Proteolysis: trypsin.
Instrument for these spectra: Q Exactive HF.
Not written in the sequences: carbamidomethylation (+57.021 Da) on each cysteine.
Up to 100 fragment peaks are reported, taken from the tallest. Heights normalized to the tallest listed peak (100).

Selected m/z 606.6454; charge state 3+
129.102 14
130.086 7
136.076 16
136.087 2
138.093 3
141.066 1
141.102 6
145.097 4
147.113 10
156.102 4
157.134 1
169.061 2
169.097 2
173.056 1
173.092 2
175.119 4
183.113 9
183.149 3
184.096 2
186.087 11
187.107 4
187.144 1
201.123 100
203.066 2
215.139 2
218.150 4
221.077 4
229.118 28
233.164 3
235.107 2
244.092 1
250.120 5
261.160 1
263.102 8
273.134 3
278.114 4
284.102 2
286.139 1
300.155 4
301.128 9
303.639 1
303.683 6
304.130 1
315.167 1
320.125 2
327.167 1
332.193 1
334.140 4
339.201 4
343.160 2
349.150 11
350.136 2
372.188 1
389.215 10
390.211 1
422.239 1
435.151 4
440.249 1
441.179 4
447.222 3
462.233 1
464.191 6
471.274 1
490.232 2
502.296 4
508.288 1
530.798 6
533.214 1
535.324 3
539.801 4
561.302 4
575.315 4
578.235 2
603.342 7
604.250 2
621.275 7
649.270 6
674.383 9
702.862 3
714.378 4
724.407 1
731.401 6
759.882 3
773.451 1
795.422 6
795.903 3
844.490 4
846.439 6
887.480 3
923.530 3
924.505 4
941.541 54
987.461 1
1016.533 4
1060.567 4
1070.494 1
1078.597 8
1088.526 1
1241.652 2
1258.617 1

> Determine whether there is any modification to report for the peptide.
No, there is none to report.

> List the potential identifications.
  DLANYYHPIQTLGNAK - 99%

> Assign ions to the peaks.
147.113: y1 +K; 218.150: y2 +A; 332.193: y3 +N; 389.215: y4 +G; 502.296: y5 +L; 603.342: y6 +T; 731.401: y7 +Q; 844.490: y8 +I; 941.541: y9 +P; 471.274: y9++; 1078.597: y10 +H; 539.801: y10++; 1241.652: y11 +Y; 702.862: y12++ +Y; 759.882: y13++ +N; 229.118: b2 +DL; 300.155: b3 +A; 129.102: y1-H2O; 130.086: y1-NH3; 315.167: y3-NH3; 372.188: y4-NH3; 714.378: y7-NH3; 923.530: y9-H2O; 924.505: y9-NH3; 530.798: y10-H2O++; 1070.494: b9-NH3; 201.123: a2; 186.087: int(AN); 187.144: int(TL-CO); 215.139: int(TL); 250.120: int(NY-CO); 273.134: int(YH-CO); 278.114: int(NY); 301.128: int(YH); 339.201: int(PIQ); 349.150: int(ANY); 440.249: int(PIQT); 441.179: int(NYY); 462.233: int(LANY); 464.191: int(YYH); 578.235: int(NYYH); 136.076: imm(Y)

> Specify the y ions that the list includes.
y1, y2, y3, y4, y5, y6, y7, y8, y9, y10, y11, y12 and y13.

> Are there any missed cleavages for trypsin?
No missed sites.